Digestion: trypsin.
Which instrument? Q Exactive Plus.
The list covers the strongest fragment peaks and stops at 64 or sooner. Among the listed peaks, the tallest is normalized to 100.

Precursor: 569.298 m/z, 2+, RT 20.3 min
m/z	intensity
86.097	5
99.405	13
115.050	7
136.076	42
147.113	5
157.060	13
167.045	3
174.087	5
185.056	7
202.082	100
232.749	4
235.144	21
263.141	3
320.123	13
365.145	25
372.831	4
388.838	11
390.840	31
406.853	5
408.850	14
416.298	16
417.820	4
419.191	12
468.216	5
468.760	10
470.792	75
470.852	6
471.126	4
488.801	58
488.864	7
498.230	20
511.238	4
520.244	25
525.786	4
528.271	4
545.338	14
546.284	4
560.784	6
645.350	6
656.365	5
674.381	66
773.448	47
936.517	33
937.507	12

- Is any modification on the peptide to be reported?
  No modification to report.

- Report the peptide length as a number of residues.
  Length: 9 residues.

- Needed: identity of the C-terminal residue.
  K = lysine.

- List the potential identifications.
  SNYVEELRK (0.99)

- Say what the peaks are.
  86.097 imm. L/I, 136.076 imm. Y, 147.113 y(1), 174.087 a(2), 185.056 b(2)-NH3, 202.082 b(2), 235.144 int. YV-CO, 263.141 int. YV, 365.145 b(3), 416.298 y(3), 468.760 y(7)++, 525.786 y(8)++, 545.338 y(4), 560.784 precursor-NH3++, 656.365 y(5)-H2O, 674.381 y(5), 773.448 y(6), 936.517 y(7)

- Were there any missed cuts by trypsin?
  1: after R8.

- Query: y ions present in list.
  y1, y3, y4, y5, y6, y7 and y8.

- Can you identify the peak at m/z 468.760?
  m/z 468.760 is assigned as y(7)++, that is, the last 7 residues (YVEELRK), charge 2+.